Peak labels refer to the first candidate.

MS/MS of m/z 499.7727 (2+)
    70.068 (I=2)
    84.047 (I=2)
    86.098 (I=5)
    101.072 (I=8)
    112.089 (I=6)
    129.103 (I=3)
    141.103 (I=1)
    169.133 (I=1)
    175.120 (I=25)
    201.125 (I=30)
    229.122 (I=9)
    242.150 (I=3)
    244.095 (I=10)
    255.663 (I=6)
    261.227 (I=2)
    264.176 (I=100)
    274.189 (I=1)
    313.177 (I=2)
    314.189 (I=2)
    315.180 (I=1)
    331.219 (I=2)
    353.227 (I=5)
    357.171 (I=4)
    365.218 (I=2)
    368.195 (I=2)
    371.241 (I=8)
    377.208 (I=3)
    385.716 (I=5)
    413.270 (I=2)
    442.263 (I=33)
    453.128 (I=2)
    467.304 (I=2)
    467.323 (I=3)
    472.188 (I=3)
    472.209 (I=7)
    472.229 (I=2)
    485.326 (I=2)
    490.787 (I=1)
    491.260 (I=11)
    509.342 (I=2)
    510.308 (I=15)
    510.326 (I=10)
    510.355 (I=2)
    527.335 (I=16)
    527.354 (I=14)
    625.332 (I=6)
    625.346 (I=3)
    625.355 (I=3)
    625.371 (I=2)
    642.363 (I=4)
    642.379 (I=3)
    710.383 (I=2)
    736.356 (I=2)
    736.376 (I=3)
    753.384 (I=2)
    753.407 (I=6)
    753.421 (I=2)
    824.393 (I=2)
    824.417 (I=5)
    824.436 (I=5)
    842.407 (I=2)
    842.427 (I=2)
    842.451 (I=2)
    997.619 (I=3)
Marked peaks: y1 +R (175.120), y2 +R (331.219), y4 +PV (527.335), y4++ (264.176), y5 +D (642.363), y6++ +Q (385.716), y7++ +L (442.263), b2 +DL (229.122), b3 +Q (357.171), b4 +D (472.209), b7 +PVR (824.417), y2-NH3 (314.189), y3-NH3 (413.270), y4-NH3 (510.308), y4-NH3++ (255.663), y5-NH3 (625.346), y5-NH3++ (313.177), y6-NH3 (753.407), y6-NH3++ (377.208), a2 (201.125), parent-NH3++ (491.260), int(LQ) (242.150), int(PVR) (353.227), imm(P) (70.068), imm(L/I) (86.098), imm(Q) (101.072)
Likeliest peptide: DLQDPVRR
Assignment confidence: 99%
PTMs: none
Chemical formula: C41H71N15O14
Calculated monoisotopic mass: 997.5305 Da
Precursor mass error: +0.4 ppm
Matched intensity: 72%
Cleavages seen: 6 of 7
Observed mass: 997.531 Da

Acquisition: Sample organism: Streptomyces globisporus. Sample details: material: mycelium; setting: rhizosphere isolate of wild medicinal plants; medium: ISP-4 broth; time: 3 days growth; extract: intracellular proteins, tryptic digest. Proteins were subjected to digestion with trypsin. The mass spectrometer used for acquisition was TripleTOF 5600.